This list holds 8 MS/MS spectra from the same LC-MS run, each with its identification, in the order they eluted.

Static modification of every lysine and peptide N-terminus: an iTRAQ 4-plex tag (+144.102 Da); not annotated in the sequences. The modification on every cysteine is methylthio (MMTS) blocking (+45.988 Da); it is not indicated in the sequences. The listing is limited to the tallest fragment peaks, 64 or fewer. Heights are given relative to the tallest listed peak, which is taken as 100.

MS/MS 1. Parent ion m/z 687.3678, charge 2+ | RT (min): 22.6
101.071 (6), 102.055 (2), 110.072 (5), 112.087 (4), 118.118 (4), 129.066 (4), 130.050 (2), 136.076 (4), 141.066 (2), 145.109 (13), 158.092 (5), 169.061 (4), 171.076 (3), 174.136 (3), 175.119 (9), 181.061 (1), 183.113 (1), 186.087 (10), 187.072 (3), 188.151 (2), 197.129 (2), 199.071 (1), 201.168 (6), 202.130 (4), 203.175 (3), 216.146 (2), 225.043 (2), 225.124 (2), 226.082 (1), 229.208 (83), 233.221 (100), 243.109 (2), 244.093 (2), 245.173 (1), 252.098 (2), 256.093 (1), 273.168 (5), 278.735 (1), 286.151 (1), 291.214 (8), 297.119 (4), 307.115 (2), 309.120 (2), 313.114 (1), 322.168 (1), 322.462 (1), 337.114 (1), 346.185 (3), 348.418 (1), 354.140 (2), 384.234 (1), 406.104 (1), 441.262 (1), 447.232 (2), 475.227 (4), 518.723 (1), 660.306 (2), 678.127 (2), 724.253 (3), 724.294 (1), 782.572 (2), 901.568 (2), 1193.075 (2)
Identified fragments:
ion	m/z
y_1 +R	175.12
b_1 +G	202.13
b_3 +SG	346.19
b_4 +E	475.23
b_6 +GQ	660.31
y_1-NH3	158.09
y_2-NH3	286.15
a_1	174.14
a_4	447.23
immonium Q	101.07
immonium E	102.06
immonium R-NH3	112.09
tag ion	145.11
Possible peptides:
1. GSGEGQGQILQR - fairly confident, 90%
Mass error: +2.2 ppm
Intensity explained: 16%
Cleavages seen: 5 of 11
From protein: Myotubularin-related protein 5 (Sbf1, Q6ZPE2)
Organism: Mus musculus

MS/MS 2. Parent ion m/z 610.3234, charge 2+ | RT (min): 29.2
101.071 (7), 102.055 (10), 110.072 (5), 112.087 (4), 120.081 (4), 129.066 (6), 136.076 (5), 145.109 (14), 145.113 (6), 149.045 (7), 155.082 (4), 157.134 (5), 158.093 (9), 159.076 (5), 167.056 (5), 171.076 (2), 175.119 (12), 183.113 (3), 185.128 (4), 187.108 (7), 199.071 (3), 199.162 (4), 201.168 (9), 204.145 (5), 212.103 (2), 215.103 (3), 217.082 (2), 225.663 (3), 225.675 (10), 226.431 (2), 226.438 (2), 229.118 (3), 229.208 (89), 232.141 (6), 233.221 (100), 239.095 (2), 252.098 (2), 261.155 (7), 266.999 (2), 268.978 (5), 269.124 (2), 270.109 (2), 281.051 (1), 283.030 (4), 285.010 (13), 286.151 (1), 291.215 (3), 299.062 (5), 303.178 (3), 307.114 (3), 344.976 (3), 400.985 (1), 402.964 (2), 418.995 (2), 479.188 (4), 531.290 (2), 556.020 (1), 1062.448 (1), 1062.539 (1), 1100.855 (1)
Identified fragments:
ion	m/z
y_1 +R	175.12
b_1 +S	232.14
b_2 +A	303.18
b_4 +LD	531.29
y_1-NH3	158.09
y_2-NH3	286.15
a_1	204.15
immonium Q	101.07
immonium E	102.06
immonium R-NH3	112.09
tag ion	145.11
Possible peptides:
1. SALDVASEQR - fairly confident, 90%
Mass error: -0.3 ppm
Intensity explained: 16%
Cleavages seen: 4 of 9
From protein: Myotubularin-related protein 5 (Sbf1, Q6ZPE2)
Organism: Mus musculus

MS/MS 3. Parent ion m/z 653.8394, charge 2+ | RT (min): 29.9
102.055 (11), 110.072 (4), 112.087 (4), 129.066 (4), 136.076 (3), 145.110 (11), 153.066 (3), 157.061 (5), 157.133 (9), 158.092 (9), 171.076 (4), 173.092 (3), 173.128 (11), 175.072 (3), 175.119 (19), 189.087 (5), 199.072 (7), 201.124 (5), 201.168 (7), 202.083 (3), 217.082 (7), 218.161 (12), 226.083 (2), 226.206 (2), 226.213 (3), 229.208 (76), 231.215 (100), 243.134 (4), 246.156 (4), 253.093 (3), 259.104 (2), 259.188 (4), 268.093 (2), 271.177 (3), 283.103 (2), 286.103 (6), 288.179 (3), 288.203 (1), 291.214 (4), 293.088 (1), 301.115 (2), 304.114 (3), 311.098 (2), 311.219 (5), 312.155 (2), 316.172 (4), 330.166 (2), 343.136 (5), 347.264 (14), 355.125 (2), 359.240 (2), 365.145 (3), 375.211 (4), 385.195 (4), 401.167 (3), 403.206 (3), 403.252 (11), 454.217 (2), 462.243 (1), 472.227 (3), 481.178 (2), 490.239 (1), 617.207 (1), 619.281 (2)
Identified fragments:
ion	m/z
y_1 +R	175.12
y_2 +I	288.20
y_3 +A	359.24
b_2 +GN	316.17
b_3 +S	403.21
b_4 +S	490.24
b_5 +E	619.28
y_1-NH3	158.09
y_2-NH3	271.18
b_3-H2O	385.20
b_4-H2O	472.23
a_2	288.18
a_3	375.21
a_4	462.24
immonium E	102.06
immonium R-NH3	112.09
tag ion	145.11
Possible peptides:
1. GNSSESIEAIR - fairly confident, 90%
Mass error: -0.3 ppm
Intensity explained: 19%
Cleavages seen: 7 of 10

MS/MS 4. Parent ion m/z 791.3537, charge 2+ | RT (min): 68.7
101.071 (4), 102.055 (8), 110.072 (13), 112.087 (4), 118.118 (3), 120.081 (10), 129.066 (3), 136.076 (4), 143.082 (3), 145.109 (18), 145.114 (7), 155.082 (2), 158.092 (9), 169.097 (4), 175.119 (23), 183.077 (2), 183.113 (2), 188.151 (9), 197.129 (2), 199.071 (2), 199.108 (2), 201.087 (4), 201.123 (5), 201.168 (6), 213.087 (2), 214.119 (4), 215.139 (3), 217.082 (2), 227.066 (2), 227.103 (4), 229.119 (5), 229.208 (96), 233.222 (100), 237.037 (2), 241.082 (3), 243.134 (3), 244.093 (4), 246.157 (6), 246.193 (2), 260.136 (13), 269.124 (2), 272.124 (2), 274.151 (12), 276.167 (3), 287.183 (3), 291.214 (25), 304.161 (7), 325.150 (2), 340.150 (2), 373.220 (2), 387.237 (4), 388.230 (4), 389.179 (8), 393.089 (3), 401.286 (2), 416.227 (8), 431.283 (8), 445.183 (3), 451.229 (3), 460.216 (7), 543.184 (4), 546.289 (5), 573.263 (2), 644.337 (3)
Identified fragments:
ion	m/z
y_1 +R	175.12
y_2 +E	304.16
y_4 +IE	546.29
b_2 +AA	287.18
b_3 +E	416.23
b_5 +ID	644.34
y_1-NH3	158.09
a_1	188.15
a_3	388.23
immonium Q	101.07
immonium E	102.06
immonium R-NH3	112.09
tag ion	145.11
Possible peptides:
1. AAEIDCQDIEER - fairly confident, 90%
Mass error: -0.3 ppm
Intensity explained: 20%
Cleavages seen: 6 of 11
From protein: Spectrin beta chain, erythrocytic (Sptb, P15508)
Organism: Mus musculus

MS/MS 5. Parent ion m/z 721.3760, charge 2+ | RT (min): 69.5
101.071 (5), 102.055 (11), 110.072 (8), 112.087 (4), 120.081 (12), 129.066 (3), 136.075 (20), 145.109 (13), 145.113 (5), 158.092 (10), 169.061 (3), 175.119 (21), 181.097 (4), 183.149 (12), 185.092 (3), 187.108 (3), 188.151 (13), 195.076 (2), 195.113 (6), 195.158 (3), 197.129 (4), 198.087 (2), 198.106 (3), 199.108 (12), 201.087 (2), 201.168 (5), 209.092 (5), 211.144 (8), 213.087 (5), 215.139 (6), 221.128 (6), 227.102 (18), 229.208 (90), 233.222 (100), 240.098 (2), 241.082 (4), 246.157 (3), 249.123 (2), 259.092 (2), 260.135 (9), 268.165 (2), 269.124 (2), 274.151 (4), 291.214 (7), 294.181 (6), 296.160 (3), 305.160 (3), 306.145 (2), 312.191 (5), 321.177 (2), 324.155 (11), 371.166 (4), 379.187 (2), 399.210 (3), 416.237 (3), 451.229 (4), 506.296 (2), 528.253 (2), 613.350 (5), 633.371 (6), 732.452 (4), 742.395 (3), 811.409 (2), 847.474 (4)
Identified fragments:
ion	m/z
y_1 +R	175.12
y_5	633.37
b_1 +D	260.14
y_1-NH3	158.09
y_2-NH3	305.16
immonium E	102.06
immonium R-NH3	112.09
immonium F	120.08
tag ion	145.11
Possible peptides:
1. DPEPPEPLTFR - fairly confident, 90%
Mass error: +0.3 ppm
Intensity explained: 17%
Cleavages seen: 3 of 10
From protein: Protein bassoon (Bsn, O88737)
Organism: Mus musculus

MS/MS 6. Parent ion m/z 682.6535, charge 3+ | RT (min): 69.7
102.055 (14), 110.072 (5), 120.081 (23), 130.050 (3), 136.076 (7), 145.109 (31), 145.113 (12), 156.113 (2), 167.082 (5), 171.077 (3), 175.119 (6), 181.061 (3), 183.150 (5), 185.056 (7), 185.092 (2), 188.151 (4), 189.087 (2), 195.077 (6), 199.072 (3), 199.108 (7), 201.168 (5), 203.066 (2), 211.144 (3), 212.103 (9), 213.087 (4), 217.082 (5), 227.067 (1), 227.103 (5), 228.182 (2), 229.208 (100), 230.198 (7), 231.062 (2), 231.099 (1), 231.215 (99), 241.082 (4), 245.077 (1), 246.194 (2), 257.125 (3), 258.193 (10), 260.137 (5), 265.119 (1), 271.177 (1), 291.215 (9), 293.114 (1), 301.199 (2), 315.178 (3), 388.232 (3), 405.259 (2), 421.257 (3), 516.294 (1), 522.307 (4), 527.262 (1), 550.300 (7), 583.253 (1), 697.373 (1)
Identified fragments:
ion	m/z
y_1 +K	291.22
y_2 +N	405.26
b_1 +I	258.19
b_2 +Y	421.26
b_3 +E	550.30
b_4 +F	697.37
y_2-NH3	388.23
y_3-H2O	516.29
a_1	230.20
a_3	522.31
immonium E	102.06
immonium F	120.08
immonium Y	136.08
tag ion	145.11
Possible peptides:
1. IYEFPETDDEEENK - fairly confident, 90%
Mass error: +1.5 ppm
Intensity explained: 27%
Cleavages seen: 6 of 13
From protein: Septin-7 (Septin7, O55131)
Organism: Mus musculus

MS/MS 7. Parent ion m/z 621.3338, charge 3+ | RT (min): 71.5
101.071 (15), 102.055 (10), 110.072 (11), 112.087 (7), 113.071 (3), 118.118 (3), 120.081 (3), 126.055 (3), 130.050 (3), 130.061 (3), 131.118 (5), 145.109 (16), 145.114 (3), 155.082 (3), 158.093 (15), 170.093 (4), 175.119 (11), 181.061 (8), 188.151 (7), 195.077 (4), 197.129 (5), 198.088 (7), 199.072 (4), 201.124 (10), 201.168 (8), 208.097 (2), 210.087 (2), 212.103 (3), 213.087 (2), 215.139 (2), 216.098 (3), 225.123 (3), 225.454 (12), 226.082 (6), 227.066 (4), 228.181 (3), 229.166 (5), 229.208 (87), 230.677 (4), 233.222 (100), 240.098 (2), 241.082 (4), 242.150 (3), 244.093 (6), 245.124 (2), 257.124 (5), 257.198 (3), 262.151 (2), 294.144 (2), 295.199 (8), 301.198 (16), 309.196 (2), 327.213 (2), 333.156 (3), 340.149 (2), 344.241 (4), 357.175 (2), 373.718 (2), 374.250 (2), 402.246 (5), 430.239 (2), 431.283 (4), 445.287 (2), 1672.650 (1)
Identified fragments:
ion	m/z
y_1 +R	175.12
y_2 +S	262.15
y_7^2	430.24
b_3^2 +AKE	309.20
b_4^2 +E	373.72
y_1-NH3	158.09
y_2-NH3	245.12
a_1	188.15
immonium Q	101.07
immonium E	102.06
immonium R-NH3	112.09
tag ion	145.11
Possible peptides:
1. AKEEQELQDIQSR - fairly confident, 90%
Mass error: +0.6 ppm
Intensity explained: 19%
Cleavages seen: 5 of 12
From protein: Neuronal membrane glycoprotein M6-b (Gpm6b, P35803)
Organism: Mus musculus

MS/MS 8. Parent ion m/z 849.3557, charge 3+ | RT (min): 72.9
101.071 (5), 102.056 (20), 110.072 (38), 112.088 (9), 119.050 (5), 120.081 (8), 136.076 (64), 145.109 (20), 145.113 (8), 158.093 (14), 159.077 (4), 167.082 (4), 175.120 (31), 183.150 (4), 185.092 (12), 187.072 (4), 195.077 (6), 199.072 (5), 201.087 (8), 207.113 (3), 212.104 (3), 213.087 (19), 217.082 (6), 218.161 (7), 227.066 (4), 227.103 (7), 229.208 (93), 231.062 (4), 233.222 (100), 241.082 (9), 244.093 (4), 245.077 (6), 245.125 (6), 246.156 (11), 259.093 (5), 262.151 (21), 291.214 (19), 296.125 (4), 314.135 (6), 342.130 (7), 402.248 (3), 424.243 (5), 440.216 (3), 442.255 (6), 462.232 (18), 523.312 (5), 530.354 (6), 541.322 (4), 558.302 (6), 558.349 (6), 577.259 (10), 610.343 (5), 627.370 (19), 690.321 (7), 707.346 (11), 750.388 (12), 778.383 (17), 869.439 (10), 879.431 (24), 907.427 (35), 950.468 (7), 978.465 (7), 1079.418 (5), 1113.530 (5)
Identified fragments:
ion	m/z
y_1 +R	175.12
y_2 +S	262.15
y_4 +AE	462.23
y_5 +D	577.26
y_9	1079.42
b_4	558.35
b_5 +C	707.35
b_6 +A	778.38
b_7 +E	907.43
b_8 +A	978.47
y_1-NH3	158.09
y_2-NH3	245.13
b_3-NH3	442.26
b_4-NH3	541.32
b_5-NH3	690.32
a_4	530.35
a_6	750.39
a_7	879.43
a_8	950.47
internal-PDE	342.13
immonium E	102.06
immonium R-NH3	112.09
immonium Y	136.08
tag ion	145.11
Possible peptides:
1. RASVCAEAYNPDEEEDDAESR - confident, 99%
Mass error: -0.1 ppm
Intensity explained: 43%
Cleavages seen: 10 of 20
From protein: cAMP-dependent protein kinase type II-beta regulatory subunit (Prkar2b, P31324)
Organism: Mus musculus

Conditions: This sample is of Mus musculus origin. Striatal synaptosomes isolated by sucrose gradient, run briefly into SDS-PAGE, in-gel trypsin digestion, iTRAQ 4-plex labelling, high-pH reverse-phase fractionation (8 fractions), nano-LC-MS/MS on Q Exactive HF-X, data-dependent acquisition. Sample conditions: strain: 129S1 background; material: striatal synaptosomes; itraq channels: wild type and Igf2 enhancer knockout striatum pools. The protein sample was treated with trypsin for digestion.